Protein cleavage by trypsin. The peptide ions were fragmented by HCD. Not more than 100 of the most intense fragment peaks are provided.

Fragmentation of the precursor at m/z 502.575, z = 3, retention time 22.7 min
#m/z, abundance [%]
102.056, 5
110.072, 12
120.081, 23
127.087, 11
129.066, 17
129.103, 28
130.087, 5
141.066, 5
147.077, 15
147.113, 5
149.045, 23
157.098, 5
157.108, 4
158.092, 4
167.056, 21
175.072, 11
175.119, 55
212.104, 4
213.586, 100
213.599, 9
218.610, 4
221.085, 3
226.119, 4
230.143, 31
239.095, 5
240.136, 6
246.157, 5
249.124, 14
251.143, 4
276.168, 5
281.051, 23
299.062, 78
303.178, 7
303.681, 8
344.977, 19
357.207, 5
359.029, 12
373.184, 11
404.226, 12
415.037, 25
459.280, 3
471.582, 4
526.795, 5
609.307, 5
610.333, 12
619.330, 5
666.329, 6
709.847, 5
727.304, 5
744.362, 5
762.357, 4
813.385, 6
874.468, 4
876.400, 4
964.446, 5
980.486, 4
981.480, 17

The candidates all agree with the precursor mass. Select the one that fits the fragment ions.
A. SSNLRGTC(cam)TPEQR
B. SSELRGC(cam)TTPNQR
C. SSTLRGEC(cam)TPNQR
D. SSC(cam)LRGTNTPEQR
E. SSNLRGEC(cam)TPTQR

Candidate E.

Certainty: high
What each peak is:
175.119,y1
303.178,y2
404.226,y3
251.143,y4(2+)
762.357,y6
609.307,y10(2+)
666.329,y11(2+)
709.847,y12(2+)
175.072,b2
744.362,b7
157.108,y1-18
158.092,y1-17
147.077,a2
102.056,E immonium